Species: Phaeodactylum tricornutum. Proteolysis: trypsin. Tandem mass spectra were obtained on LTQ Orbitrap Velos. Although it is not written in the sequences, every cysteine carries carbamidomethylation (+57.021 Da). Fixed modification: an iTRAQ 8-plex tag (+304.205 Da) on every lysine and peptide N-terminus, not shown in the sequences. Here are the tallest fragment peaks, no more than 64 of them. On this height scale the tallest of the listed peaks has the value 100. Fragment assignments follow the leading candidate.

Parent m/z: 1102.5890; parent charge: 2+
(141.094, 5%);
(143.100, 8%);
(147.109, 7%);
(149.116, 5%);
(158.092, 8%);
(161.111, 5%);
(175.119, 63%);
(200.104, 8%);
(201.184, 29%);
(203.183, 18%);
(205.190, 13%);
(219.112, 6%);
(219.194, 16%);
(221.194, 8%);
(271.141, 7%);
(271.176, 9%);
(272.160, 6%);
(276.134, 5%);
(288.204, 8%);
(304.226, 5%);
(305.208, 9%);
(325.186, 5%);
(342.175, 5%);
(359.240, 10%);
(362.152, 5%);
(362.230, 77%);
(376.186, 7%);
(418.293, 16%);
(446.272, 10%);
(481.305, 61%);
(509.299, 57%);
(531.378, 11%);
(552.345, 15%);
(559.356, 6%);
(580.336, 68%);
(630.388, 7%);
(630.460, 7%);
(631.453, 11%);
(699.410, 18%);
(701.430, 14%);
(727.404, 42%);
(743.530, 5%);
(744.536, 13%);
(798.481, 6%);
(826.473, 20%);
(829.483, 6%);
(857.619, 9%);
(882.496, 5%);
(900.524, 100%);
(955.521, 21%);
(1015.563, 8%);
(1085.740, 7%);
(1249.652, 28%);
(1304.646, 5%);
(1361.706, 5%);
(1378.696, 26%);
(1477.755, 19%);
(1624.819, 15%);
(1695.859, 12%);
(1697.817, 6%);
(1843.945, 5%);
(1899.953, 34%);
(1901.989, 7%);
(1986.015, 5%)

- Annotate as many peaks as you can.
  158.092: y1-NH3, 175.119: y1, 200.104: int AQ, 219.112: int FA, 271.141: int AQA, 271.176: y2-NH3, 272.160: int ALS, 288.204: y2, 342.175: int AQAA, 359.240: y3, 362.230: b1, 376.186: int FVE, 446.272: y4, 481.305: a2, 509.299: b2, 552.345: a3, 559.356: y5, 580.336: b3, 630.388: y6, 699.410: a4, 701.430: y7, 727.404: b4, 798.481: a5, 826.473: b5, 829.483: y8, 900.524: y9, 955.521: b6, 1015.563: y10, 1249.652: y12, 1304.646: b9, 1378.696: y13, 1477.755: y14, 1624.819: y15, 1695.859: y16, 1899.953: b16-NH3

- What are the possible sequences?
  GFAFVEFSDAQAALSAIR
Reliability: 99%
Competing matches: nothing close

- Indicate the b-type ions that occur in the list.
  b1, b2, b3, b4, b5, b6 and b9.

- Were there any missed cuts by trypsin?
  Missed sites: 0.